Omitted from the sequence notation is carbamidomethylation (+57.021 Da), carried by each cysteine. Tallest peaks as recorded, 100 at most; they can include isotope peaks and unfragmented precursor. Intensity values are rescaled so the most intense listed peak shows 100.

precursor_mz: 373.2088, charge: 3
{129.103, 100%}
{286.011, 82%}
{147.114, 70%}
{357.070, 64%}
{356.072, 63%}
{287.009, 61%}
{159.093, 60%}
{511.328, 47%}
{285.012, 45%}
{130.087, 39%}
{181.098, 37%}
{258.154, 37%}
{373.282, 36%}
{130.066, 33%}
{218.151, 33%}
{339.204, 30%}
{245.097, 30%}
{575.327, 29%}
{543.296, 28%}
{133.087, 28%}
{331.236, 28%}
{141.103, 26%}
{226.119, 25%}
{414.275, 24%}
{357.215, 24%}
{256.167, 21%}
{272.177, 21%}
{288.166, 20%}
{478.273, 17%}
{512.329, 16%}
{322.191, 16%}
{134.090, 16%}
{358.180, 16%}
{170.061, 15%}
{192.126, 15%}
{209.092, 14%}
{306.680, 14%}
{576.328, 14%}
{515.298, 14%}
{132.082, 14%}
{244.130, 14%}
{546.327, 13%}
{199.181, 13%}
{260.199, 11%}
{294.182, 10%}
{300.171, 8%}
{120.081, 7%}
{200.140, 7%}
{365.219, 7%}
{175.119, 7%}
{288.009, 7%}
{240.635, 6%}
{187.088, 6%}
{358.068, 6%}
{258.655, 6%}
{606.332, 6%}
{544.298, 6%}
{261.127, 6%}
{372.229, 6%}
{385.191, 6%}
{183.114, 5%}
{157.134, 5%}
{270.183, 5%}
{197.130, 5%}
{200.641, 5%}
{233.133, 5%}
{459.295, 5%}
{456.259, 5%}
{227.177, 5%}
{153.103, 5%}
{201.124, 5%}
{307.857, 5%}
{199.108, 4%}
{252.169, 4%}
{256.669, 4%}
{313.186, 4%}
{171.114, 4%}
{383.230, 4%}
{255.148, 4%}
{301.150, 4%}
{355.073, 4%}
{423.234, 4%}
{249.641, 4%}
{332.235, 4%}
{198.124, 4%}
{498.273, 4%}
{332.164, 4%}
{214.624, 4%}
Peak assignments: 147.114 is y1, 218.151 is y2, 331.236 is y3, 478.273 is y4, 575.327 is y5, 288.166 is y5(2+), 244.130 is b2, 357.215 is b3, 543.296 is b4, 129.103 is y1-H2O, 130.087 is y1-NH3, 200.140 is y2-H2O, 201.124 is y2-NH3, 414.275 is y4-CH4SO, 511.328 is y5-CH4SO, 256.167 is y5-CH4SO(2+), 226.119 is b2-H2O, 339.204 is b3-H2O, 385.191 is b6-H2O(2+), 515.298 is a4, 332.164 is internal-M[Oxidation]LA, 358.180 is internal-PM[Oxidation]L, 159.093 is Imm-W, 256.669 is y5-CH4SO(2+)+i, 512.329 is y5-CH4SO+i, 544.298 is b4+i, 576.328 is y5+i
ID: DKLWPM[Oxidation]LAK
Probability correct: 99%
Mods: oxidation on M6 | Formula: C52H84N12O13S | Monoisotopic mass: 1116.6002 Da | Precursor error: +3.9 ppm | Intensity explained: 44% | From protein: Elongation factor 2 (LOS1, Q9ASR1) | Residues: 292-300 | Protein's organism: Arabidopsis thaliana

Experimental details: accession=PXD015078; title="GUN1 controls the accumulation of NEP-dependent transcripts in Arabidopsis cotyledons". The biological source of the sample is Arabidopsis thaliana. Experimental condition: strain: Col-0; genotype: wild type; material: seedlings (cotyledons); treatment: none (no lincomycin); time: 6 days after sowing; extract: soluble protein fraction. Proteolysis was carried out with trypsin. Spectrometer: Q Exactive.